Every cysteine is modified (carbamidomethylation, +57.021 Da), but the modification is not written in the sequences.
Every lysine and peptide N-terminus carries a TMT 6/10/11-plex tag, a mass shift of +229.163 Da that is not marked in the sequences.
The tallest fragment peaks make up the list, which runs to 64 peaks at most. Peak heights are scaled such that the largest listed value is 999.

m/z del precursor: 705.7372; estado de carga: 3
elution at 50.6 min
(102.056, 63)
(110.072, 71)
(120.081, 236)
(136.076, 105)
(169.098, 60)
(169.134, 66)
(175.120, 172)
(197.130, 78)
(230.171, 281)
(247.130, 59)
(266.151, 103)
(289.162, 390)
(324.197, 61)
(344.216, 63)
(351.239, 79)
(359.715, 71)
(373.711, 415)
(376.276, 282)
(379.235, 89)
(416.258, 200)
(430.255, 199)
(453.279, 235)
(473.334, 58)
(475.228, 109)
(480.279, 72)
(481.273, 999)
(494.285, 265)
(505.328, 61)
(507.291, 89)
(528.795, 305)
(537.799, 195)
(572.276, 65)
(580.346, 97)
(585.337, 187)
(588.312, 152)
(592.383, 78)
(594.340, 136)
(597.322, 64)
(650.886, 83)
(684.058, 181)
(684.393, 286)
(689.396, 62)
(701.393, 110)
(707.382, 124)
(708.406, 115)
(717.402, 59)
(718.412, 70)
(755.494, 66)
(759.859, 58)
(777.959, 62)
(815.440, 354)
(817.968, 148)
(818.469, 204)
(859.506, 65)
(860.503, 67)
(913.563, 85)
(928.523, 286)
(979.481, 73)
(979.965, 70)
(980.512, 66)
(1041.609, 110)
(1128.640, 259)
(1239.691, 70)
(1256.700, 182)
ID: GGHPPAIQSLINLLADNR
Confidence: very strong, 99%
Next best: none found
Modified residues: only the fixed ones
Formula: C90[13C]4H156N27[15N]O27
Monoisotopic mass: 2114.1799 Da
Precursor mass error: +4.6 ppm
Backbone bonds with an ion: 13 of 17
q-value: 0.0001
Protein: Nuclear receptor coactivator 5 (Ncoa5, A0A8I6AHM9)
Location: 343-360
Taxon: Rattus norvegicus
Measured neutral mass: 2114.190 Da
Stretches of unproven order: G1-G2, P4-A6, A15-D16
Assignments: 110.072 = imm. H | 169.098 = internal-PA | 175.120 = y1 | 230.171 = whole tag | 266.151 = internal-PPA | 289.162 = y2 | 344.216 = b2 | 373.711 = b6^2 | 379.235 = internal-PPAI | 430.255 = b7^2 | 453.279 = a3 | 475.228 = y4 | 481.273 = b3 | 494.285 = b8^2 | 507.291 = internal-PPAIQ | 528.795 = b9-H2O^2 | 537.799 = b9^2 | 585.337 = b10-H2O^2 | 588.312 = y5 | 594.340 = b10^2 | 650.886 = b11^2 | 701.393 = y6 | 815.440 = y7 | 817.968 = y15^2 | 818.469 = y15^2+i | 859.506 = b7 | 860.503 = b7+i | 928.523 = y8 | 1041.609 = y9 | 1128.640 = y10 | 1256.700 = y11

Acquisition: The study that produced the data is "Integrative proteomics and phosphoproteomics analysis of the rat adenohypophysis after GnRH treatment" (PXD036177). The origin of the sample is Rattus norvegicus. The sample: material: adenohypophysis; multiplexed conditions: negative control and GnRH (gonadorelin) treated. Proteolysis was carried out with trypsin. The instrument was Q Exactive HF, and the fragmentation method was HCD.